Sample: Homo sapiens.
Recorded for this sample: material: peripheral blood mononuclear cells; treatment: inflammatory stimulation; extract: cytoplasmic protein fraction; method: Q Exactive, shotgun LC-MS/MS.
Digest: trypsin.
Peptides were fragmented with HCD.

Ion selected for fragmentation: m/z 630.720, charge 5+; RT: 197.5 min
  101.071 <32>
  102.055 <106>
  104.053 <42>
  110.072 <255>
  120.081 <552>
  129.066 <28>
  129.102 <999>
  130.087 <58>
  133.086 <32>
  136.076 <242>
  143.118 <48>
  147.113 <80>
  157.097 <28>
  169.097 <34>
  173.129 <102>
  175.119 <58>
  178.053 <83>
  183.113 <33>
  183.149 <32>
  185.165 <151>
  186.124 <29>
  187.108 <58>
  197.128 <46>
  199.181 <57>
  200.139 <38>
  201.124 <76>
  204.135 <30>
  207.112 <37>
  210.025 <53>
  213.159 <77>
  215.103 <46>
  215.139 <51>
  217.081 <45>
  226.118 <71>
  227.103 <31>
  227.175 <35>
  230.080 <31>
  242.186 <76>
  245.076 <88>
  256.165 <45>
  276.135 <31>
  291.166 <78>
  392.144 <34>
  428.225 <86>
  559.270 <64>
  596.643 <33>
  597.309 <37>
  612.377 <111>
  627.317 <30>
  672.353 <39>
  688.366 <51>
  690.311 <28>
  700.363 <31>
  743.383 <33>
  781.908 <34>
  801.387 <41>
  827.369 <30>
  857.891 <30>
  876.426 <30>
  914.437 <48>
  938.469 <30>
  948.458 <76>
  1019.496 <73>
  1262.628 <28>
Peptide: IKVDEFVTHNLSFDEIN[Deamidated]KAFELMHSGK (likely, 70%) or IKVDEFVTHNLSFDEINKAFELMHSGK with an M+1 precursor (long shot, 10%) or IKVDEFVTHN[Deamidated]LSFDEINKAFELMHSGK (long shot, 5%)
Source protein: Alcohol dehydrogenase class-3 (ADH5, P11766); Location: 340-366; Taxon: Homo sapiens; Neutral mass: 3148.564 Da
Fragment ions for the leading candidate: y1 at 147.113 | y2 at 204.135 | y3 at 291.166 | y4 at 428.225 | y5 at 559.270 | y6 at 672.353 | y7 at 801.387 | y8 at 948.458 | y9 at 1019.496 | y11 at 1262.628 | y12(2+) at 688.366 | b2 at 242.186 | y1-H2O at 129.102 | y1-NH3 at 130.087 | y2-H2O at 186.124 | y2-NH3 at 187.108 | precursor-NH3(5+) at 627.317 | int. DEF at 392.144 | imm E at 102.055 | imm M at 104.053 | imm H at 110.072 | imm F at 120.081